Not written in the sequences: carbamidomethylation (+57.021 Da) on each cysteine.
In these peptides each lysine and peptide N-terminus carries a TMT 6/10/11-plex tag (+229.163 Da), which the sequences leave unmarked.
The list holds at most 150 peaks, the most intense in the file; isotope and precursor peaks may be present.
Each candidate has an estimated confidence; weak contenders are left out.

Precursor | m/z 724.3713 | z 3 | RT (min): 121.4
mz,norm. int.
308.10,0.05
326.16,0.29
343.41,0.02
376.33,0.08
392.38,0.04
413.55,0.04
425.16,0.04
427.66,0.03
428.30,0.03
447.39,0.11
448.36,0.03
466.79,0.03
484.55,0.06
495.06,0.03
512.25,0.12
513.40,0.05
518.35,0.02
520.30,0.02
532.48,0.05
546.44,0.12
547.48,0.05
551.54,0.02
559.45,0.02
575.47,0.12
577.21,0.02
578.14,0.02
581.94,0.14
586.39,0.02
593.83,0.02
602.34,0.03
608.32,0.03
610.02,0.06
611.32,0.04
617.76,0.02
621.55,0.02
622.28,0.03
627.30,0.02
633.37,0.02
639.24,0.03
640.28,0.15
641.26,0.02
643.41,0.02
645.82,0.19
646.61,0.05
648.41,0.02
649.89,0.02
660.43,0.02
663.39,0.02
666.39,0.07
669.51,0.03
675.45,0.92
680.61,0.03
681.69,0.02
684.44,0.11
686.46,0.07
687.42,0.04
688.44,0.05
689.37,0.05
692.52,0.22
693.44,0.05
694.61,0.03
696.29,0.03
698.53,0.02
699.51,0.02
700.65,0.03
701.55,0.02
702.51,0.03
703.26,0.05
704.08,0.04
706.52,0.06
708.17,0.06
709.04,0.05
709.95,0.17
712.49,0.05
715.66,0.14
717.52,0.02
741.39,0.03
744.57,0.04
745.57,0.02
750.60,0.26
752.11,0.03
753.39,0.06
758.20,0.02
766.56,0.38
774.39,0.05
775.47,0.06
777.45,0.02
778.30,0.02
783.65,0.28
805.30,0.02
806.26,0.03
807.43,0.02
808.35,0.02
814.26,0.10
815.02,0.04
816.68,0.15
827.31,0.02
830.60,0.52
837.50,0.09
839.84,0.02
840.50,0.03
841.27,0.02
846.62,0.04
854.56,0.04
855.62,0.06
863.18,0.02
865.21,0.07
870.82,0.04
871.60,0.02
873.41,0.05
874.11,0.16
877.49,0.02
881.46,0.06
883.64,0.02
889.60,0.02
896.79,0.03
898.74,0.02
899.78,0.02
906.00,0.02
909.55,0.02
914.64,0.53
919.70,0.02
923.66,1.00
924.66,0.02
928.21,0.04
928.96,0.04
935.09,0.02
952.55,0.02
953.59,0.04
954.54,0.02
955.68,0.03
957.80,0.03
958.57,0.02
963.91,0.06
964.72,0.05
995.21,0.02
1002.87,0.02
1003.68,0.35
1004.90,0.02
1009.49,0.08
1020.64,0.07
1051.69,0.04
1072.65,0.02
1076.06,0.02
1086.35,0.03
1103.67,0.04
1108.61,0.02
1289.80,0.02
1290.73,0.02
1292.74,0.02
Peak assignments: 326.16: y2 +CM[Oxidation], 425.16: y3 +V, 512.25: y4 +S, 640.28: y5 +Q, 753.39: y6 +I, 881.46: y7 +Q, 1009.49: y8 +Q, 581.94: b9^2, 1290.73: b10 +Q, 645.82: b10^2, 709.95: b11^2 +Q, 766.56: b12^2 +I, 830.60: b13^2 +Q, 874.11: b14^2 +S, 923.66: b15^2 +V, 1003.68: b16^2 +C, 750.60: a5, 513.40: y4 M+1, 641.26: y5 M+1
Peptide: IHQIGPGMVQQIQSVCM[Oxidation]
Confidence: 0.99
Alternative assignments: none in contention
Calculated mass: 2170.0900 Da
Mass error: +1.0 ppm
Matched intensity: 38%
Cleavages seen: 8 of 16
Observed mass: 2170.092 Da
Termini: one end was not made by the enzyme

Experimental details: The sample originates from Homo sapiens. Sample conditions: run type: fraction series; strain: Jurkat; material: cells; health: T-cell acute lymphoblastic leukemia cell line; time: 4 hours; tmt channels: vehicle (DMSO) x3, ALV1 1 µM, ALV2 1 µM; fraction: 12. The sample was digested using trypsin. MS2 spectra: CID, acquired on Orbitrap Fusion Lumos. MS2 resolution: low (0.5 m/z tolerance).